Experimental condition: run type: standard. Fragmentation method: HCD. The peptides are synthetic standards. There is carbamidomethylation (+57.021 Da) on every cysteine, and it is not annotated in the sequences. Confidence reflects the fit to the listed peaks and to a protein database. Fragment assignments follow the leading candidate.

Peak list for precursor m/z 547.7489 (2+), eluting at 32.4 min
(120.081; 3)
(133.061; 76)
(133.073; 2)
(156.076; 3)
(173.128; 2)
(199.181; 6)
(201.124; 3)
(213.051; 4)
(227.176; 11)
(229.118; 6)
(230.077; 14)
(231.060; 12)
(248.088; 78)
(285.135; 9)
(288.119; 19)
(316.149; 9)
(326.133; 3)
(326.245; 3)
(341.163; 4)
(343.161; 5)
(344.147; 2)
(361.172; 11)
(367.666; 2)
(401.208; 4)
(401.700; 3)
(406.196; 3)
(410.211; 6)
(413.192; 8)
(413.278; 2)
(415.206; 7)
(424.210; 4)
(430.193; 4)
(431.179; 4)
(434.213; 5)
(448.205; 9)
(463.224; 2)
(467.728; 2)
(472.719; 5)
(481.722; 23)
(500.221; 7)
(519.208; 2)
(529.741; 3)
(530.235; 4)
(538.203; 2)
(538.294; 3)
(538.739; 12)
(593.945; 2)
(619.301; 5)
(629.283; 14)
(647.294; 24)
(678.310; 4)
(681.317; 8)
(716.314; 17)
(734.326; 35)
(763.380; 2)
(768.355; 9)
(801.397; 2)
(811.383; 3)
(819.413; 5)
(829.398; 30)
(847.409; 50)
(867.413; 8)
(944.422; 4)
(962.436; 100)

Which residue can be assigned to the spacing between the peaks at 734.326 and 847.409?
That is a gap of 113.083, so it matches leucine or isoleucine (L/I) (residue mass 113.084).

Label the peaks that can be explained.
y1 = 133.061, y2 = 248.088, y3 = 361.172, y4 = 448.205, b2 = 285.135, b3 = 413.192, b4 = 500.221, b5 = 647.294, b6 = 734.326, b6++ = 367.666, b7 = 847.409, b7++ = 424.210, b8 = 962.436, b8++ = 481.722, y2-H2O = 230.077, y2-NH3 = 231.060, y3-H2O = 343.161, y3-NH3 = 344.147, y4-H2O = 430.193, y4-NH3 = 431.179, b5-H2O = 629.283, b6-H2O = 716.314, b7-H2O = 829.398, b7-H2O++ = 415.206, b8-H2O = 944.422, b8-H2O++ = 472.719, a5 = 619.301, a7 = 819.413, precursor-H2O++ = 538.739, internal SL-CO = 173.128, internal SL = 201.124, internal LD = 229.118, internal SLD = 316.149, F immonium = 120.081

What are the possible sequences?
FHQSFSLDN 0.99

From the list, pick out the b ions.
b2, b3, b4, b5, b6, b7 and b8.

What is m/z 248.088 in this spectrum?
The peak at m/z 248.088 comes from y2, that is, the last 2 residues (DN), charge 1+.